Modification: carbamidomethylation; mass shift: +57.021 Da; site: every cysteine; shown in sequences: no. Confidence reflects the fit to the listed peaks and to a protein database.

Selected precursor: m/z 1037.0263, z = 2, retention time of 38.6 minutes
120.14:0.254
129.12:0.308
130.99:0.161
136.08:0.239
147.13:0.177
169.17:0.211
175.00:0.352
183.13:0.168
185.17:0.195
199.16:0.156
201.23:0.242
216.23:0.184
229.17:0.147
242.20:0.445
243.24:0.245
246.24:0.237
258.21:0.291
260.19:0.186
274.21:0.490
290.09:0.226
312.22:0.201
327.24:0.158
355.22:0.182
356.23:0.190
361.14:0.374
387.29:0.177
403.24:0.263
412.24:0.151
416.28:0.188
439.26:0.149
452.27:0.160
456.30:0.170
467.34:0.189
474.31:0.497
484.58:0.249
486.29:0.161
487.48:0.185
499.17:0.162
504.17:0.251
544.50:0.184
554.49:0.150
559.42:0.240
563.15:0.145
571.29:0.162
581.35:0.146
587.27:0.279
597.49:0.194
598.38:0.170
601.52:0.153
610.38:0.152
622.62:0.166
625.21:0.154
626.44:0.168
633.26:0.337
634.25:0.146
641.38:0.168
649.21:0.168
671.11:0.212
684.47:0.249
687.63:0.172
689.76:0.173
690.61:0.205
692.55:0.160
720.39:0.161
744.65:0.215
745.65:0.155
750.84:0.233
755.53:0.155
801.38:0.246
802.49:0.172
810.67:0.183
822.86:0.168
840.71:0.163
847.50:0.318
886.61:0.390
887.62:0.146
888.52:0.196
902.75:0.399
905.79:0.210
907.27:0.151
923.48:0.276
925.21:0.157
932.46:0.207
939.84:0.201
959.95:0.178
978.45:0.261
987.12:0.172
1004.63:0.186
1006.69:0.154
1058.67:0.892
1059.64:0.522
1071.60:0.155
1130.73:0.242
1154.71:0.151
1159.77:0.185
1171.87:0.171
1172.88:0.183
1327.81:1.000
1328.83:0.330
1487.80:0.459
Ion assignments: y1 147.13 | y2 246.24 | y4 416.28 | y5 487.48 | y6 544.50 | y8 744.65 | y9 801.38 | y10 902.75 | y12 1130.73 | b2 242.20 | b6 684.47 | y1-H2O 129.12 | y2-NH3 229.17 | y7-H2O 597.49
Candidate: IQEEIAQMEVTGEAGAGLVK
Match probability: 0.90
Molecular formula: C88H149N23O32S
Monoisotopic mass: 2072.0460 Da
Mass error: -3.8 ppm
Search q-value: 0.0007
Residues whose order the peaks leave open: I1-Q2, E3-A6, Q7-M8, E9-V10, E13-A14, G17-L18

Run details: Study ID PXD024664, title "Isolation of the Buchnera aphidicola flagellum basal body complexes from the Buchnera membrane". Sample source (organism): Buchnera aphidicola str. APS (Acyrthosiphon pisum). Conditions of this sample: strain: APS (symbiont of Acyrthosiphon pisum); material: Buchnera cells isolated from pea aphids; host: Acyrthosiphon pisum line LSR1, 4th instar. The peptides result from digestion with trypsin. Spectra from Orbitrap Fusion. Fragment masses are of low resolution, good to about 0.5 m/z.